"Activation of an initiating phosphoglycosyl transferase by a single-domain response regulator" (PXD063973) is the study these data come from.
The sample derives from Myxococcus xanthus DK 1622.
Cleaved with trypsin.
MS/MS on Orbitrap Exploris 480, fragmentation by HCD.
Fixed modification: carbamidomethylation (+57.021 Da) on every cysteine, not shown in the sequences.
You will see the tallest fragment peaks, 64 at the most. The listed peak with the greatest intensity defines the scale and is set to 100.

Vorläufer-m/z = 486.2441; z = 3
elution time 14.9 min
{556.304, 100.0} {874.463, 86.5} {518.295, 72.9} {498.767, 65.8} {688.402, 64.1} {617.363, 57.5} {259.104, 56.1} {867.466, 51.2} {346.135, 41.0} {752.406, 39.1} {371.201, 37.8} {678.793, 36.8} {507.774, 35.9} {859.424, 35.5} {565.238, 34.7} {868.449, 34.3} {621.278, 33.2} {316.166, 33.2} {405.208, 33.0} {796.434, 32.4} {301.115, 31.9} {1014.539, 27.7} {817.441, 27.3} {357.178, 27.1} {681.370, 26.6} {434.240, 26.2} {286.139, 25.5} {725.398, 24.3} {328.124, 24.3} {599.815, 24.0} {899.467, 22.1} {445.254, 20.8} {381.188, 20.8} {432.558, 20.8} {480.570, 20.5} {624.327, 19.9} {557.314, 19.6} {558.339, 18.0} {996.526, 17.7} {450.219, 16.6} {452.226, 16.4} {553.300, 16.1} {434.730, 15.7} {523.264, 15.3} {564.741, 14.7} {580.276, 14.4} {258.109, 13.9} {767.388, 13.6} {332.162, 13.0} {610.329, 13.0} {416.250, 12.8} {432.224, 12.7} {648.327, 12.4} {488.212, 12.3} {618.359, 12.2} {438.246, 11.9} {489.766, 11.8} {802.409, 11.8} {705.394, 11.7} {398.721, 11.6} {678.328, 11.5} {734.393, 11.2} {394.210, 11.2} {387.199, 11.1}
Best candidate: SGNSPFAATAHATKP (prob. 99%)
Modified residues: none; Elemental formula: C63H97N19O21; Calculated monoisotopic mass: 1455.7106 Da; Explained intensity: 38%; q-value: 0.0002; Observed mass: 1455.710 Da; Termini: one end was not made by the enzyme
Assigned peaks:
* 259.104 = b3
* 316.166 = int(PFA)
* 328.124 = b4-H2O
* 332.162 = int(SPF)
* 346.135 = b4
* 381.188 = int(ATAH)
* 398.721 = y8(2+)
* 416.250 = y4
* 434.240 = y9(2+)
* 438.246 = int(HATK)
* 480.570 = p-NH3(3+)
* 498.767 = y10-H2O(2+)
* 507.774 = y10(2+)
* 556.304 = y11(2+)
* 599.815 = y12(2+)
* 648.327 = y13-NH3(2+)
* 725.398 = y7
* 796.434 = y8
* 867.466 = y9
* 996.526 = y10-H2O
* 1014.539 = y10